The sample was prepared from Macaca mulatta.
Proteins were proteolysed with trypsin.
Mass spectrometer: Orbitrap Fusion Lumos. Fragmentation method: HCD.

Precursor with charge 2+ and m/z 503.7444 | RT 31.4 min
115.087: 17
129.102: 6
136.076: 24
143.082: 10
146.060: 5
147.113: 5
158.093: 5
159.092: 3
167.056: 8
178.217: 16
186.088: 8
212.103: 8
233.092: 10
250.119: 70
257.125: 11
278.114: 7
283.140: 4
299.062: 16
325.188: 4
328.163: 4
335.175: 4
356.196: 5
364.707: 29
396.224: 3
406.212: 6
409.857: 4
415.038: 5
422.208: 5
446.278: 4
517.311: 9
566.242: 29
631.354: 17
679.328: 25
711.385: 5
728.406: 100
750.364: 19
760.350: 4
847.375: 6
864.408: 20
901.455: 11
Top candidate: AANALC[Carbamidomethyl]AGMK
Confidence: very high, 99%
Mods: carbamidomethylation on C6; Molecular formula: C40H71N13O13S2; Monoisotopic mass: 1005.4736 Da; Precursor error: +0.7 ppm; Bond coverage: 7 of 9
Marked peaks: 566.242 = y5 | 679.328 = y6 | 864.408 = y8 | 750.364 = y7 | 115.087 = a2 | 257.125 = b3 | 143.082 = b2 | 847.375 = y8-NH3 | 406.212 = y4 | 129.102 = y1-H2O | 147.113 = y1 | 335.175 = y3 | 328.163 = b4